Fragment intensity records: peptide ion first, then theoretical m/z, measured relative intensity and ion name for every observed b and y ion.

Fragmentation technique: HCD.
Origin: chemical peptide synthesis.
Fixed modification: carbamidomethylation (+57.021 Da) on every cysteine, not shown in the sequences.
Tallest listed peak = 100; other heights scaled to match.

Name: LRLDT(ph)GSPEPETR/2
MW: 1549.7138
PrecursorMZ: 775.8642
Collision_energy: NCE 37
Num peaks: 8
175.119 57 y1
270.192 21 b2
276.167 100 y2
498.303 57 b4
502.262 99 y4
631.305 11 y5
728.357 54 y6
872.411 70 y8

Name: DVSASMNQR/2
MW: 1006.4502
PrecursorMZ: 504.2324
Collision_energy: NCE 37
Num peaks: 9
175.119 27 y1
215.103 23 b2
302.135 5 b3
303.178 5 y2
417.220 14 y3
548.261 16 y4
635.293 53 y5
706.330 28 y6
793.362 100 y7

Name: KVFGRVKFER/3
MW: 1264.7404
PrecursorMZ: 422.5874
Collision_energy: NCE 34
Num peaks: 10
175.119 23 y1
228.171 2 b2
304.162 1 y2
446.262 8 y7++
451.230 3 y3
519.796 94 y8++
569.330 100 y9++
579.325 3 y4
588.362 1 b5
678.393 4 y5

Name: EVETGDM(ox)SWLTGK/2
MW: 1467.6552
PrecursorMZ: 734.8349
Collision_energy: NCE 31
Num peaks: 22
147.113 13 y1
204.134 68 y2
229.118 48 b2
305.182 100 y3
358.161 16 b3
418.266 49 y4
419.710 3 y7++
459.209 3 b4
477.223 1 y8++
505.734 3 y9++
556.258 21 y10++
604.345 24 y5
620.779 3 y11++
631.257 2 b6
691.377 33 y6
778.292 2 b7
838.413 23 y7
865.324 1 b8
953.440 19 y8
1010.461 76 y9
1111.509 66 y10
1240.551 42 y11

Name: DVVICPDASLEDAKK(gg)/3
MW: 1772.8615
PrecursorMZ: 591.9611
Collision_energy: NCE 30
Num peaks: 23
215.103 97 b2
261.156 27 y1
314.171 65 b3
389.251 15 y2
409.224 4 y6++
427.255 13 b4
460.288 26 y3
575.315 33 y4
587.286 8 b5
594.299 81 y10++
674.314 100 y11++
704.357 54 y5
730.856 8 y12++
780.390 7 y13++
799.365 5 b7
817.441 24 y6
829.925 6 y14++
870.403 4 b8
904.473 28 y7
975.511 18 y8
1090.537 15 y9
1187.590 59 y10
1347.621 6 y11

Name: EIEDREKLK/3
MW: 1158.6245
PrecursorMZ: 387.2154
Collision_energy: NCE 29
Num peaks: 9
147.113 25 y1
260.197 10 y2
337.221 15 y5++
388.292 2 y3
394.735 40 y6++
459.256 100 y7++
507.267 9 b8++
515.798 12 y8++
517.334 1 y4

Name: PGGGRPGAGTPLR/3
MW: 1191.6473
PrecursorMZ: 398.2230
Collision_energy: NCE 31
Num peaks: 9
155.081 2 b2
175.119 9 y1
384.722 3 y8++
385.256 2 y3
404.707 2 b10++
519.794 13 y11++
543.325 1 y5
548.305 100 y12++
768.436 8 y8

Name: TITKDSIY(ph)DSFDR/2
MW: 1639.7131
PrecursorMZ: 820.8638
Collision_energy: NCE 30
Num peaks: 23
175.119 25 y1
215.139 30 b2
290.146 6 y2
316.187 12 b3
437.214 2 y3
444.282 1 b4
524.246 31 y4
559.309 20 b5
639.273 10 y5
646.341 5 b6
663.274 38 y10++
713.798 100 y11++
759.425 4 b7
770.340 9 y12++
882.303 30 y6
995.387 13 y7
1002.454 4 b8
1082.419 59 y8
1117.481 9 b9
1197.446 83 y9
1325.541 13 y10
1426.589 24 y11
1466.609 4 b12

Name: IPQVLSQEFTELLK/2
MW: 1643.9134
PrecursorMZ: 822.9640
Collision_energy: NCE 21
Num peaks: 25
147.113 7 y1
211.144 6 b2
260.197 5 y2
339.203 8 b3
373.281 5 y3
438.271 24 b4
502.324 3 y4
551.355 20 b5
603.371 4 y5
638.387 4 b6
717.896 16 y12++
750.440 6 y6
766.422 100 y13++
879.482 6 y7
895.488 3 b8
1007.541 6 y8
1042.557 2 b9
1094.573 26 y9
1143.604 1 b10
1207.657 20 y10
1272.647 4 b11
1306.725 9 y11
1385.731 4 b12
1434.784 7 y12
1498.815 3 b13

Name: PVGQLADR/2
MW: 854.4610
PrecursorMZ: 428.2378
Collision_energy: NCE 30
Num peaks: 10
175.119 15 y1
197.128 14 b2
254.150 4 b3
290.146 1 y2
361.183 6 y3
382.208 3 b4
474.267 9 y4
602.326 4 y5
659.347 100 y6
758.416 43 y7

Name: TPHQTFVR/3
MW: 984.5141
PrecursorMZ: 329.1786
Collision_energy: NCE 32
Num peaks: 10
175.119 59 y1
274.187 51 y2
336.167 6 b3
394.214 49 y6++
421.256 42 y3
442.741 3 y7++
464.225 3 b4
522.303 50 y4
650.362 100 y5
787.421 25 y6